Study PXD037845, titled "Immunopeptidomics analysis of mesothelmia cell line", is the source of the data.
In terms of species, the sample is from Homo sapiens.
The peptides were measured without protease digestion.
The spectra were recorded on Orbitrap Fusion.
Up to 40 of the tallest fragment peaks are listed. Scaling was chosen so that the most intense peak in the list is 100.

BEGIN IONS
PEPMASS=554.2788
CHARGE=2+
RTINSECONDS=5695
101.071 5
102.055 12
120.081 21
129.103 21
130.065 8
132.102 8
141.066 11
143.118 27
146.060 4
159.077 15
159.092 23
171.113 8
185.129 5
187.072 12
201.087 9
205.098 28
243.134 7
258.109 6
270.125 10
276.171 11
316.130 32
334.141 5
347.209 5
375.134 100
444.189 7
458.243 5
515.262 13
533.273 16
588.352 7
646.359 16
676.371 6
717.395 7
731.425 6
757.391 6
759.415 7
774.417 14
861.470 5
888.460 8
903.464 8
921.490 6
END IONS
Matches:
- GEFKALQEW: confident
PTMs: none
Molecular formula: C52H74N12O15
Share of listed intensity explained: 50%
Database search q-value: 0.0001
Order not shown by the fragments: G1-E2, K4-A5
Matched peaks:
immonium Q: 101.071
immonium E: 102.055
immonium F: 120.081
a_2: 159.077
immonium W: 159.092
internal AL: 185.129
b_2: 187.072
y_1: 205.098
internal QE: 258.109
internal FK: 276.171
b_3-H2O: 316.130
b_3: 334.141
internal FKA: 347.209
y_3-H2O: 444.189
b_5-H2O: 515.262
b_5: 533.273
b_6: 646.359
b_7-NH3: 757.391
b_7: 774.417
b_8: 903.464
y_7: 921.490